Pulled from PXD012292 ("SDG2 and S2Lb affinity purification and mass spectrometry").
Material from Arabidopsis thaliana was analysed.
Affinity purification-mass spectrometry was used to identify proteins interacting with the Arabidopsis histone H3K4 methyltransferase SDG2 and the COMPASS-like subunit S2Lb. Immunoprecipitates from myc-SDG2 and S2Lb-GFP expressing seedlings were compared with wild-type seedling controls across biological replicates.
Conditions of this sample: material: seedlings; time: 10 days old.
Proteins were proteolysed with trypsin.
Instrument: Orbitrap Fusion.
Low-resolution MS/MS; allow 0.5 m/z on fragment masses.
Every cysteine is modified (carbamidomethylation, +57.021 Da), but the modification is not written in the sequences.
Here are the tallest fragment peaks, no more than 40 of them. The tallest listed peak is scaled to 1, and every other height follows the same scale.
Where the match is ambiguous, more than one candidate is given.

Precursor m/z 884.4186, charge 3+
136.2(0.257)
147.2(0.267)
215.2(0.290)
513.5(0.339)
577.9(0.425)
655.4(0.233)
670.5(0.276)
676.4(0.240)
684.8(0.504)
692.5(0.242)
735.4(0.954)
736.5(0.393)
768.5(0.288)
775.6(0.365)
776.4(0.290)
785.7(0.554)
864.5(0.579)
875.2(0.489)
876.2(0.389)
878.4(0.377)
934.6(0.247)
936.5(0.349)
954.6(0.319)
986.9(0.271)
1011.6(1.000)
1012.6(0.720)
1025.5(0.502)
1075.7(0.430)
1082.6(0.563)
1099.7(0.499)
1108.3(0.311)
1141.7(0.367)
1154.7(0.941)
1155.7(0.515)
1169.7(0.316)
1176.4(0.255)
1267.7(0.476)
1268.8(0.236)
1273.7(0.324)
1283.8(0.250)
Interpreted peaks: no assignments
Candidate: no confident match
Observed mass: 2650.234 Da